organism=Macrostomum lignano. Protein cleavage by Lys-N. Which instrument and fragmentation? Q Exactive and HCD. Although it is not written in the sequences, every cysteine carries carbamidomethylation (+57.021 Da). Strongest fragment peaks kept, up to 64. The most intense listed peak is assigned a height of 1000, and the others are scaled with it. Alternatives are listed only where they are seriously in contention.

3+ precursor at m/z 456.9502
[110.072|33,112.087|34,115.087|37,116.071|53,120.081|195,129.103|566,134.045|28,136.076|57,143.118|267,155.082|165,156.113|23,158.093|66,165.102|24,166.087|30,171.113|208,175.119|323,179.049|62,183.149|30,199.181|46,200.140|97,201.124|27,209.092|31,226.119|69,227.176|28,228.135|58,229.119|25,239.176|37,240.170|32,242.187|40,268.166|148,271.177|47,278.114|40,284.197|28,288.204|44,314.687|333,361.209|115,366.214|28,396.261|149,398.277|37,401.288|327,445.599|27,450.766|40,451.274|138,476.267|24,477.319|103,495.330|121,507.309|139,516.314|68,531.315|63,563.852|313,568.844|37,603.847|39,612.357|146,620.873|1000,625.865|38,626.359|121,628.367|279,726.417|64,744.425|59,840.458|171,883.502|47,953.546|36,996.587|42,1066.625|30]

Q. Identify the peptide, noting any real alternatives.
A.
1) KNLLRDLDLLR - 99%

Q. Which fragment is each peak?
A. 175.119 = y1, 288.204 = y2, 401.288 = y3, 516.314 = y4, 744.425 = y6, 450.766 = y7++, 507.309 = y8++, 563.852 = y9++, 620.873 = y10++, 158.093 = y1-NH3, 271.177 = y2-NH3, 726.417 = y6-H2O, 883.502 = y7-NH3, 996.587 = y8-NH3, 612.357 = y10-NH3++, 226.119 = b2-NH3, 476.267 = b8-NH3++, 451.274 = p-NH3+++, 199.181 = int(LL-CO), 200.140 = int(NL-CO), 201.124 = int(DL-CO), 227.176 = int(LL), 228.135 = int(NL), 229.119 = int(DL), 112.087 = R-NH3 immonium

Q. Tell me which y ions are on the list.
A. y1, y2, y3, y4, y6, y7, y8, y9 and y10.

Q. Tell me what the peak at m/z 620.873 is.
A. The ion at m/z 620.873 is y10++, corresponding to the last 10 residues (NLLRDLDLLR), charge 2+.